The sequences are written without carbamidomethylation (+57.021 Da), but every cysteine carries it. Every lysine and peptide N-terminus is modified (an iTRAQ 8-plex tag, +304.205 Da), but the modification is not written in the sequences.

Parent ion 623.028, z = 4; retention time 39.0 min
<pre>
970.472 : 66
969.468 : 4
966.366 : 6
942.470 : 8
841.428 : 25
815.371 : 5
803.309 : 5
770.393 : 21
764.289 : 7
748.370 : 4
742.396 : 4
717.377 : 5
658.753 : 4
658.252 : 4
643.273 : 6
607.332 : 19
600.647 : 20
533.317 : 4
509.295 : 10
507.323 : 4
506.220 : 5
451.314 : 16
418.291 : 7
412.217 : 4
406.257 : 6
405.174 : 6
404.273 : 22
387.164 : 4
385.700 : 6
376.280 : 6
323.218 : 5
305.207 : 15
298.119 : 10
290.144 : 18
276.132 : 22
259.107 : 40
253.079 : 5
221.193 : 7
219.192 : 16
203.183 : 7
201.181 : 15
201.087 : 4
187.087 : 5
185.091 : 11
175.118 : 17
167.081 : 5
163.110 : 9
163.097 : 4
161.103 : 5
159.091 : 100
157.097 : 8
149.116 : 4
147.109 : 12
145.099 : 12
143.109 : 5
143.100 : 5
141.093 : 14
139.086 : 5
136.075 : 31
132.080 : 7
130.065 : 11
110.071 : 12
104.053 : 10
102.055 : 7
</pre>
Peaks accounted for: [(102.055, "E immonium"), (104.053, "M immonium"), (110.071, "H immonium"), (136.075, "Y immonium"), (175.118, "y(1)"), (290.144, "y(2)"), (376.280, "a(1)"), (387.164, "y(3)-H2O"), (404.273, "b(1)"), (405.174, "y(3)"), (412.217, "int(PSIN)"), (506.220, "y(4)"), (643.273, "y(5)"), (658.252, "y(10)(2+)"), (658.753, "y(10)(2+)+i"), (717.377, "b(4)-H2O"), (764.289, "y(12)(2+)"), (803.309, "y(6)"), (966.366, "y(7)")]
Proposed sequence: VM(ox)PSINPDGYEYCHTDDR
Estimated probability: 80%
Lower-ranked matches: VMP(ox)SINPDGYEYCHTDDR (confidence 20%)
Protein match: Carboxypeptidase B (C7M84_024973, A0A3R7SYN4)
Taxon: Penaeus vannamei

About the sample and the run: The sample was sourced from Penaeus vannamei. Sample details: material: hepatopancreas; treatment: white spot syndrome virus infection; time: 12 h post infection. Cleaved with trypsin. These spectra were measured on Q Exactive HF.